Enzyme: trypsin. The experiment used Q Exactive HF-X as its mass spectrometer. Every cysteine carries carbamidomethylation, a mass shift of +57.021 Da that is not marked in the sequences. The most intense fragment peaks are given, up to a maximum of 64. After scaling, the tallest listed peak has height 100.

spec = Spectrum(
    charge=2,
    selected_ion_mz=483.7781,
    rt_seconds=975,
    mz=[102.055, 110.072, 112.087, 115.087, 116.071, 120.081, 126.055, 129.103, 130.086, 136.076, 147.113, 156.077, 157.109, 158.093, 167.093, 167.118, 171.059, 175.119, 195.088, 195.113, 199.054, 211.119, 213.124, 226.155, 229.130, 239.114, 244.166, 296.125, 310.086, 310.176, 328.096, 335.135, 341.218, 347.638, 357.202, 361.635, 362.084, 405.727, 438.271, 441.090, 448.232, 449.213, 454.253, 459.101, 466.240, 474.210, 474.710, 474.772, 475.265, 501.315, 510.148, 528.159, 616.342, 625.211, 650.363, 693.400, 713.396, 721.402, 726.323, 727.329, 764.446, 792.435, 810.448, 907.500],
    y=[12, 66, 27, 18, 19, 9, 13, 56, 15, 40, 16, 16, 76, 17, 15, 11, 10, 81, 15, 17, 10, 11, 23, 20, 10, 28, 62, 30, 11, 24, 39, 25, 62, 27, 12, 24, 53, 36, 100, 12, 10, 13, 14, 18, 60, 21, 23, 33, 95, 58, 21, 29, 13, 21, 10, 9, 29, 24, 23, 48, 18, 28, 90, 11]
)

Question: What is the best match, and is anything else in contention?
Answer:
1. RPPDLAAAR, probability 99%

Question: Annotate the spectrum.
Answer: precursor-NH3^2+ 475.265 | y8 810.448 | y1 175.119 | y1-H2O 157.109 | b4 466.240 | y5 501.315 | y8^2+ 405.727 | precursor-H2O^2+ 474.772 | y7 713.396 | b8 792.435 | imm(R-NH3) 112.087 | b7 721.402 | a8 764.446 | y1-NH3 158.093 | b4-NH3 449.213 | y6 616.342 | y7^2+ 357.202 | b4-H2O 448.232 | b6 650.363 | y2-NH3 229.130 | a7 693.400

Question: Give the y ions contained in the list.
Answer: y1, y5, y6, y7 and y8.

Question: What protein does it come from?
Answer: ESX-3 secretion system protein EccA3 (eccA3, P9WPI3, Mycobacterium tuberculosis), residues 57 to 65.

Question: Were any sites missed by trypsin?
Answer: It has none.